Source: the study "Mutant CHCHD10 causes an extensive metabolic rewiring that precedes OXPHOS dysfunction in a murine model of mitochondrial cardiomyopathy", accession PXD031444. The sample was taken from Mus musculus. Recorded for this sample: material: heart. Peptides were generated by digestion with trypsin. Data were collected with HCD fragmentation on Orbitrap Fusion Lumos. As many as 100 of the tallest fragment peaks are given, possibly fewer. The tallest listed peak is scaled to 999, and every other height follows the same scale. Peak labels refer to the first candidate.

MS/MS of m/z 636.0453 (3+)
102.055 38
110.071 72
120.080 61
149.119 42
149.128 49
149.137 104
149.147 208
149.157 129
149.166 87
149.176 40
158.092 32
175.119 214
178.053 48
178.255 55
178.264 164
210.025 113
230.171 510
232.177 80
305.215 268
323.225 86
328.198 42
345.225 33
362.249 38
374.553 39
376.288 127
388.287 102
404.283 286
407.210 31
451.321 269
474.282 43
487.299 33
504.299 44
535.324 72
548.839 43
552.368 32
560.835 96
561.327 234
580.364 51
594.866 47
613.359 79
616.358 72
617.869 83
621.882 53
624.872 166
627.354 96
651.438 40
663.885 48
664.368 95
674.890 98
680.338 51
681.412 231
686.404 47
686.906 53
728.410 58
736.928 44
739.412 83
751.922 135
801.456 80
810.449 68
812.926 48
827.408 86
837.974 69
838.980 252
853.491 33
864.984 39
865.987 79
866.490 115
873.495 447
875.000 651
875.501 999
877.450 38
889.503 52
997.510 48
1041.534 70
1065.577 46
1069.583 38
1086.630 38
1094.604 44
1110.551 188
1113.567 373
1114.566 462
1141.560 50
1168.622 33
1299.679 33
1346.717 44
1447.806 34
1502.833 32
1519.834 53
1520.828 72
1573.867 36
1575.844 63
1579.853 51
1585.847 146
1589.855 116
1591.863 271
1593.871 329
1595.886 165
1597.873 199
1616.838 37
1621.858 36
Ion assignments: 451.32 -> y1 +K(tmtpro) | 580.36 -> y2 +E | 681.41 -> y3 +T | 810.45 -> y4 +E | 621.88 -> y5++ +K(tmtpro) | 686.40 -> y6++ +E | 1502.83 -> y7 +M | 751.92 -> y7++ | 404.28 -> b1 +(tmtpro)-V | 535.32 -> b2 +M | 664.37 -> b3 +E | 548.84 -> b4++ +K(tmtpro) | 613.36 -> b5++ +E | 663.89 -> b6++ +T | 728.41 -> b7++ +E | 376.29 -> a1 | 102.06 -> imm E | 305.22 -> intact tag | 686.91 -> y6++ isotope
Proposed peptide: (tmtpro)-VMEK(tmtpro)ETEK(tmtpro), probability 90%
Modified residues: a TMTpro tag on the N-terminus, a TMTpro tag on K4 and a TMTpro tag on K8; Elemental formula: C65[13C]21H147N13[15N]6O25S; Error: +4.1 ppm; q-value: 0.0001; Precursor neutral mass: 1905.114 Da; Order taken from the database: none
Another precursor seems to contribute: (tmtpro)-SC(cam)QFVAVR [z=2] - 175.12 -> y1 | 345.23 -> y3 | 680.34 -> b3 | 827.41 -> b4 | 997.51 -> b6